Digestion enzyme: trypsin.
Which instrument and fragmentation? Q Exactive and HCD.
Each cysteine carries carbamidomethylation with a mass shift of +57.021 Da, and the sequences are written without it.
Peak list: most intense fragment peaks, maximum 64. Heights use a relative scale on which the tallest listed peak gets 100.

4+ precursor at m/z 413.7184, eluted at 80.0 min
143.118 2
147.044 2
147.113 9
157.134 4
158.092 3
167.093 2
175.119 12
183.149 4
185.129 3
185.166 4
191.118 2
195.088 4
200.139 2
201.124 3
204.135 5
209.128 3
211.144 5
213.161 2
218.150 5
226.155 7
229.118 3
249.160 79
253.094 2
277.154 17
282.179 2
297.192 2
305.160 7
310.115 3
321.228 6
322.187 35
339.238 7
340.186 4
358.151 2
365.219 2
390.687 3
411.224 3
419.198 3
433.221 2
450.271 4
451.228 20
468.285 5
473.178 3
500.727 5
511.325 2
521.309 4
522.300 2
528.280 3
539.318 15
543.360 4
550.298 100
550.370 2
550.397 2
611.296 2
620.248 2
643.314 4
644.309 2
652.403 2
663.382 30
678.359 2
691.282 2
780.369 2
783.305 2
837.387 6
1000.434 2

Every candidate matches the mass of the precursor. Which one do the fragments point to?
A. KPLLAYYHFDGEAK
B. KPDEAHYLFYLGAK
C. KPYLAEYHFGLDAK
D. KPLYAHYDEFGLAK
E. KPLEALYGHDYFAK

E fits best.

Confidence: 99%
Annotation: y1 147.113; y2-18 200.139; y2-17 201.124; b2-17 209.128; y2 218.150; b2 226.155; int GHD 310.115; b3-18 321.228; b3 339.238; int PLE 340.186; int YGH 358.151; y3 365.219; y6^2+ 390.687; int PLEA 411.224; y7^2+ 419.198; b4-18 450.271; b4 468.285; int YGHD 473.178; y8^2+ 500.727; a5 511.325; b5-18 521.309; y4 528.280; b5 539.318; y5 643.314; b6 652.403; y6 780.369; y7 837.387